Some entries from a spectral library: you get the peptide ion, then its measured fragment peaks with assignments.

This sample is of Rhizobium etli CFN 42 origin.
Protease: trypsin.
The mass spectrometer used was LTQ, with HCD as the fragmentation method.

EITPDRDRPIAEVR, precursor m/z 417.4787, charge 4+
(110.072 5)
(120.082 4)
(129.067 6)
(129.111 12)
(136.076 2)
(141.103 3)
(143.119 10)
(157.134 3) internal IA-CO
(158.093 4) y1-NH3
(169.135 3)
(171.077 2)
(171.114 3)
(173.129 2)
(175.072 6)
(175.120 22) y1
(178.264 13)
(183.150 2)
(185.129 2) internal IA
(197.129 27)
(201.124 3)
(203.067 5)
(215.140 10) a2
(225.124 3) b2-H2O
(233.133 5)
(243.135 2) b2
(246.128 2)
(261.128 3)
(262.152 2)
(270.145 3)
(274.189 20) y2
(288.204 4)
(298.141 3)
(303.179 2)
(312.152 2)
(314.206 2)
(320.663 5)
(320.682 3)
(323.211 2)
(326.172 9) b3-H2O
(331.686 2) y11⁴⁺
(332.165 2)
(348.245 2)
(349.174 2)
(371.188 3)
(371.218 13) y9³⁺
(375.236 3)
(385.205 3)
(388.232 4)
(400.242 2)
(401.290 2)
(403.231 3) y3
(404.229 2)
(408.265 3)
(408.474 2)
(409.560 6) y10³⁺
(420.758 6) y7²⁺
(433.729 2)
(435.907 3)
(436.236 8)
(441.911 100) y11³⁺
(455.245 2)
(460.918 19)
(461.330 6)
(462.269 6)
(464.248 2)
(469.590 3)
(474.269 7) y4
(475.594 49) y12³⁺
(478.272 2) y8²⁺
(482.254 4)
(484.221 2) internal PDRD
(501.317 4)
(503.296 6)
(511.775 4)
(513.290 4) y13³⁺
(519.256 2)
(519.291 36)
(525.773 13)
(533.307 2)
(549.248 2)
(554.281 3)
(562.299 2)
(562.378 7)
(572.355 9)
(574.412 3)
(575.309 2)
(576.297 7)
(576.790 3)
(605.319 4) y10-NH3²⁺
(614.334 2)
(632.379 9)
(640.357 5)
(648.317 4)
(653.849 2) y11-NH3²⁺
(661.447 8)
(663.426 13)
(684.407 11) y6
(695.422 3)
(719.349 2)
(739.426 2)
Certainty: secure

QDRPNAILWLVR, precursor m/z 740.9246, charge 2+
(110.072 4)
(115.087 3)
(120.082 5)
(129.111 45)
(136.077 16)
(158.093 4) y1-NH3
(159.093 17) imm(W)
(175.120 61) y1
(178.265 42)
(185.166 3)
(199.181 11) internal IL-CO
(212.104 4) internal PN
(216.099 4) a2
(226.120 6)
(227.176 8) internal IL
(244.094 3) b2
(257.162 13) y2-NH3
(263.141 4)
(274.188 6) y2
(288.205 4)
(300.173 3) internal LW
(303.177 3)
(366.143 5)
(370.246 7) y3-NH3
(372.201 5) a3
(382.186 3) b3-H2O
(383.170 7) b3-NH3
(387.272 6) y3
(400.196 26) b3
(414.209 6)
(419.242 13)
(425.217 5)
(454.755 7) b8²⁺
(456.276 5)
(459.741 12)
(504.279 3)
(538.302 6)
(541.332 5) y9²⁺
(547.793 10) b9²⁺
(556.328 4) y4-NH3
(573.353 8) y4
(604.336 4) b10²⁺
(605.334 6)
(610.872 6) y10-NH3²⁺
(619.383 87) y10²⁺
(625.332 4)
(648.275 5)
(686.437 14) y5
(711.403 7)
(712.343 4)
(713.346 4)
(718.414 5)
(719.916 6)
(722.349 11)
(723.413 16)
(731.921 87) p-H2O²⁺
(732.418 100) p-NH3²⁺
(738.420 7)
(755.445 24)
(767.416 3) a7
(795.414 12) b7
(799.525 9) y6
(812.419 3)
(821.421 14)
(870.560 9) y7
(889.926 5)
(893.530 4)
(900.464 3)
(908.499 29) b8
(911.544 10)
(916.506 5)
(917.520 7)
(918.474 30)
(933.487 5)
(946.964 4)
(949.560 4)
(984.599 4) y8
(995.552 7)
(1010.608 9)
(1015.583 3)
(1016.581 5)
(1032.517 14)
(1043.486 4)
(1049.597 3)
(1050.600 3)
(1066.581 3) a9
(1081.656 74) y9
(1094.582 21) b9
(1124.588 9)
(1156.639 4)
(1162.605 6)
(1179.665 4) a10
(1195.585 12)
(1207.667 18) b10
(1252.630 3)
(1253.634 11)
(1278.739 17) a11
(1306.733 30) b11
(1324.748 5)
(1335.751 5) y11-NH3
Certainty: secure

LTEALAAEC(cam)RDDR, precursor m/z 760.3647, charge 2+
(118.055 2)
(120.230 2)
(129.067 2)
(129.110 2)
(138.398 2)
(143.926 2)
(147.077 3)
(148.924 2)
(148.934 2)
(148.942 6)
(148.951 10)
(148.959 3)
(148.984 3)
(155.409 2)
(158.093 4) y1-NH3
(159.077 2)
(168.727 2)
(175.120 60) y1
(178.261 60)
(178.271 8)
(186.088 12)
(197.129 5) b2-H2O
(200.103 5)
(215.139 6) b2
(230.114 4)
(242.151 3)
(244.094 18)
(246.158 3)
(258.109 5)
(267.618 3)
(285.157 20)
(287.135 3)
(290.129 5)
(290.147 100) y2
(302.135 4) internal TEA
(311.136 4)
(315.131 43)
(326.172 4) b3-H2O
(332.157 16)
(339.167 3)
(340.150 4)
(341.146 3)
(344.182 3) b3
(353.183 16)
(357.178 14)
(372.153 3)
(382.211 4)
(383.193 5)
(405.174 3) y3
(410.205 6)
(415.221 17) b4
(424.221 6)
(425.181 12)
(426.163 21)
(428.217 18)
(443.190 34)
(445.241 5)
(472.207 4)
(510.269 4)
(511.252 19)
(521.240 19)
(528.278 23)
(538.264 18)
(539.248 20)
(543.242 9)
(553.258 4) y9²⁺
(556.275 61)
(561.254 4)
(588.777 24) y10²⁺
(653.298 6) y11²⁺
(657.540 3)
(671.302 21)
(671.357 3)
(721.307 6) y5
(738.357 5)
(742.341 5)
(743.332 3)
(751.358 20) p-H2O²⁺
(751.861 27) p-H2O²⁺ 13C
(807.344 10)
(833.319 5) y6-NH3
(875.429 4)
(878.381 5)
(887.409 3)
(904.359 14) y7-NH3
(961.469 18)
(975.401 22) y8-NH3
(992.423 15) y8
(1060.539 4)
(1088.481 6) y9-NH3
(1104.674 3)
(1121.467 16)
(1230.584 96) b11
(1233.574 3)
(1234.559 25)
(1288.558 3) y11-NH3
(1289.649 4)
(1333.624 4)
(1345.617 45) b12
(1422.192 4)
Certainty: secure